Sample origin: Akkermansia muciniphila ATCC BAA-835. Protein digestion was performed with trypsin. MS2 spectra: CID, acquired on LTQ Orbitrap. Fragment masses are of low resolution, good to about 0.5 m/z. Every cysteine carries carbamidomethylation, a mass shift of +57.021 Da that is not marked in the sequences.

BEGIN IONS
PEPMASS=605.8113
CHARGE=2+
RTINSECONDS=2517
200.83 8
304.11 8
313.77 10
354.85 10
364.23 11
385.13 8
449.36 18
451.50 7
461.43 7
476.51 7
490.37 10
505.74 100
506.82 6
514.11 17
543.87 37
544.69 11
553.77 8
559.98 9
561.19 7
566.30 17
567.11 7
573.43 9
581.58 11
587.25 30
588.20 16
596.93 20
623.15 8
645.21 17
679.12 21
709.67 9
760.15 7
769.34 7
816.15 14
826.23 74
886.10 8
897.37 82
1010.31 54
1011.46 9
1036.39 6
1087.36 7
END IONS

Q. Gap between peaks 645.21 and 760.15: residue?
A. The residue matching the gap of 114.94 is aspartate (D), residue mass 115.03.

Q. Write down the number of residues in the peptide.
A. Peptide length = 10 residues.

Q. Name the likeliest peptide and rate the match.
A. SLLAM[+15.9949]LDFER [very high]

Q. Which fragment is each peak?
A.
505.74	y8++
897.37	y7
826.23	y6
1010.31	y8
679.12	y5
596.93	parent-H2O++
449.36	y7++
645.21	b6
566.30	y4
514.11	b5-H2O
1011.46	y8 isotope
385.13	b4
304.11	y2
200.83	b2
567.11	y4 isotope
760.15	b7
1036.39	b9

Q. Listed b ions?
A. b2, b4, b6, b7 and b9.

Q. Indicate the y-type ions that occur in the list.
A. y2, y4, y5, y6, y7 and y8.

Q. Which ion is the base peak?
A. The ion at m/z 505.74 is y8++, corresponding to the last 8 residues (LAMLDFER), charge 2+.

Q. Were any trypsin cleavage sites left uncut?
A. None were missed.